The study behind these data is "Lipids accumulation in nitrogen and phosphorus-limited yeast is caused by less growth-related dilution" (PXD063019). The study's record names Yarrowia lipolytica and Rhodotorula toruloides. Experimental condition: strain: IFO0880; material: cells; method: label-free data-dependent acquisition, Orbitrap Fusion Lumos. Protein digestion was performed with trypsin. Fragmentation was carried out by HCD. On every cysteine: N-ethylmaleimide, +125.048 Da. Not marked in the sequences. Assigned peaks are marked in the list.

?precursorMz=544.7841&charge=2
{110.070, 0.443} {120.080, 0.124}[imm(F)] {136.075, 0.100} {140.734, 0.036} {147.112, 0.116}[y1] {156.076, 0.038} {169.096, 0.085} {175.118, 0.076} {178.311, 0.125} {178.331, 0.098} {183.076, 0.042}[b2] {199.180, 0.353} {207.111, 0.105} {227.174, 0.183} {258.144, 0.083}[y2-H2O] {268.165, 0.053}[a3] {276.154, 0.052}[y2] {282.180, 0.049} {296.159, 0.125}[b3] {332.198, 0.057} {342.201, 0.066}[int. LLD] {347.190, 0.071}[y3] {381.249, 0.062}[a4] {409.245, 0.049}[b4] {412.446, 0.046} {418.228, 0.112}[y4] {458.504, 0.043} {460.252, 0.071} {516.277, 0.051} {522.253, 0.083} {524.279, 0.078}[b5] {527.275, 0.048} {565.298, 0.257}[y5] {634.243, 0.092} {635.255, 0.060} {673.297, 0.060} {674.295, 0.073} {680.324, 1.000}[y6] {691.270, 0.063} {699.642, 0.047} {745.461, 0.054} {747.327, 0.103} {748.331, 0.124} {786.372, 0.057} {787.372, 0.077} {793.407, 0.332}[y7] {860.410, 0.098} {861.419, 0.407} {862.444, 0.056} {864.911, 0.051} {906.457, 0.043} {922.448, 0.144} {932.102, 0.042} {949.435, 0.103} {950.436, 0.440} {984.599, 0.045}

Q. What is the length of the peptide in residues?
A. 10 residues long.

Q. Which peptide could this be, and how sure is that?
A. (-17.03)-QALLDFAAEK - very strong, 99%

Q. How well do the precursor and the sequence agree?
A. Taking 544.7848 as the calculated m/z, the error equals -1.2 ppm.